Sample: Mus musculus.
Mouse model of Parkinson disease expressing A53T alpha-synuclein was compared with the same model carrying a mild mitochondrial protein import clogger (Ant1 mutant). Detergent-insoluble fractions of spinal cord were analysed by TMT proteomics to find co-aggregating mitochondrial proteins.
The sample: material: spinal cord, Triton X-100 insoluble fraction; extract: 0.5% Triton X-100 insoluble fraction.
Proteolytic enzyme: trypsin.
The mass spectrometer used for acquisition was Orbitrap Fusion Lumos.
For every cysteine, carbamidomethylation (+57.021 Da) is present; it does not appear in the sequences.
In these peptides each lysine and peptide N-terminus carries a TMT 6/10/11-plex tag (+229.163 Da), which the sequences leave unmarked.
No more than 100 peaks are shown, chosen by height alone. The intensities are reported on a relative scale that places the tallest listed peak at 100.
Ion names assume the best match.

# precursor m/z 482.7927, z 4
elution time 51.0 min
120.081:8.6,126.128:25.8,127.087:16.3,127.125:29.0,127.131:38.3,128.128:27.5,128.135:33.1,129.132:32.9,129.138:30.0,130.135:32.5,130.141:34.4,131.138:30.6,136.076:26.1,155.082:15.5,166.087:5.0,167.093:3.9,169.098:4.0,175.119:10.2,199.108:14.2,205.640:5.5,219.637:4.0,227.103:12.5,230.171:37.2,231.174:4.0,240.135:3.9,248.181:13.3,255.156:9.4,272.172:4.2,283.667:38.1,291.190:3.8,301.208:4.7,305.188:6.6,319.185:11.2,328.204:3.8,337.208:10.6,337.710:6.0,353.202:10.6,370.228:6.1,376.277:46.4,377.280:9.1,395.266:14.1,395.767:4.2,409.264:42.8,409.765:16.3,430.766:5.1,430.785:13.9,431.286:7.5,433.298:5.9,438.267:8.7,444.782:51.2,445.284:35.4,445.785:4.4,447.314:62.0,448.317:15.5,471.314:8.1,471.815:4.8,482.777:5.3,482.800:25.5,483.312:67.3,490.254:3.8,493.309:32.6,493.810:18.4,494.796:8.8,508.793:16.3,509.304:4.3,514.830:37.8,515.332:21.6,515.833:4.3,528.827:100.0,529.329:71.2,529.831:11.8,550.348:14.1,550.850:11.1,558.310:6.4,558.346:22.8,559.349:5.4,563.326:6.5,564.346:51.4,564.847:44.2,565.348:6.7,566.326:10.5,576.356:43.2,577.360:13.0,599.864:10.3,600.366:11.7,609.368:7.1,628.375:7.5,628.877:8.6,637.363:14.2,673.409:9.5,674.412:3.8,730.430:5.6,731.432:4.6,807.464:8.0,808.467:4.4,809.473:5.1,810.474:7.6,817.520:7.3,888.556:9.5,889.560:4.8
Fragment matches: reporter ion = 126.128, int GP-CO = 127.087, reporter ion = 127.125, reporter ion = 127.131, reporter ion = 128.128, reporter ion = 128.135, reporter ion = 129.132, reporter ion = 129.138, reporter ion = 130.135, reporter ion = 130.141, reporter ion = 131.138, int GP = 155.082, int AP = 169.098, int PE-CO = 199.108, int PE = 227.103, cleaved tag = 230.171, cleaved tag iso1 = 231.174, int APA = 240.135, y4-H2O²⁺ = 328.204, y4²⁺ = 337.208, y4²⁺ iso1 = 337.710, y1 = 376.277, y1 iso1 = 377.280, b3²⁺ = 409.264, b3²⁺ iso1 = 409.765, b4²⁺ = 444.782, b4²⁺ iso1 = 445.284, b4²⁺ iso2 = 445.785, y2 = 447.314, y2 iso1 = 448.317, b5²⁺ = 493.309, b5²⁺ iso1 = 493.810, b6²⁺ = 528.827, b6²⁺ iso1 = 529.329, b6²⁺ iso2 = 529.831, y3-H2O = 558.346, y3-H2O iso1 = 559.349, b7²⁺ = 564.346, b7²⁺ iso1 = 564.847, b7²⁺ iso2 = 565.348, y3 = 576.356, y3 iso1 = 577.360, b8²⁺ = 599.864, b8²⁺ iso1 = 600.366, b9²⁺ = 628.375, b9²⁺ iso1 = 628.877, y4 = 673.409, y4 iso1 = 674.412, y5 = 730.430, y5 iso1 = 731.432, b3 = 817.520, b4 = 888.556, b4 iso1 = 889.560
Interpretation: KTEAPAAAGPEAK (99%)
Formula: C77[13C]12H149N18[15N]3O25
Monoisotopic mass: 1927.1347 Da
Precursor mass error: +3.6 ppm
Explained intensity: 70%
Bonds covered: 10 of 12
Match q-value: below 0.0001
Source protein: Brain acid soluble protein 1 (Basp1, Q91XV3)